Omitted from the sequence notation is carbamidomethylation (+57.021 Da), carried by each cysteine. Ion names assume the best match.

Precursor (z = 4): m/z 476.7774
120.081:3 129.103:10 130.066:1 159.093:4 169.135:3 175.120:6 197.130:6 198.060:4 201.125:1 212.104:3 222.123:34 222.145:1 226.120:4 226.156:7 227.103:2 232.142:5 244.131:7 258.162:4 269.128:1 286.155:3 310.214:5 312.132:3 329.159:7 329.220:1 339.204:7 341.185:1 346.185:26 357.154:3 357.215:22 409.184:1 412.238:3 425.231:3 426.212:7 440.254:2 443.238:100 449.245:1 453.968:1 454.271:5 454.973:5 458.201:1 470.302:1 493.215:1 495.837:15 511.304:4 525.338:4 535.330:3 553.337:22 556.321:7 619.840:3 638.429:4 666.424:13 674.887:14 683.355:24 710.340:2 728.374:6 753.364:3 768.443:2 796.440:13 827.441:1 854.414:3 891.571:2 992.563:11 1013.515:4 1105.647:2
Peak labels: 175.12 = y1+ +R | 232.14 = y2+ +G | 346.19 = y3+ +N | 443.24 = y4+ +P | 222.12 = y4++ | 556.32 = y5+ +L | 728.37 = y7+ +GD | 827.44 = y8+ +V | 1013.52 = y9+ +W | 619.84 = y11++ +PK | 244.13 = b2+ +KD | 357.22 = b3+ +I | 454.27 = b4+ +P | 553.34 = b5+ +V | 666.42 = b6+ +L | 891.57 = b8+ +PK | 674.89 = b12++ | 329.16 = y3-NH3+ | 425.23 = y4-H2O+ | 426.21 = y4-NH3+ | 226.12 = b2-H2O+ | 227.10 = b2-NH3+ | 339.20 = b3-H2O+ | 535.33 = b5-H2O+ | 329.22 = a3+ | 638.43 = a6+ | 169.14 = internal PV-CO | 197.13 = internal PV | 212.10 = internal PN | 226.16 = internal PK | 258.16 = internal WV-CO | 269.13 = internal PNG | 286.16 = internal WV | 310.21 = internal IPV | 412.24 = internal PKW | 511.30 = internal PKWV | 683.36 = internal PKWVGD | 159.09 = imm W
Top candidate: KDIPVLPKWVGDLPNGR - near certain, 99%
Monoisotopic mass: 1903.0680 Da
Bonds covered: 13 of 16
Protein's organism: Homo sapiens
Neutral mass: 1903.080 Da
Order not fixed by the main ion series: K1-D2, P7-K8, G11-D12

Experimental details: Sample: Homo sapiens. The proteins had been digested by trypsin. The method of fragmentation was HCD.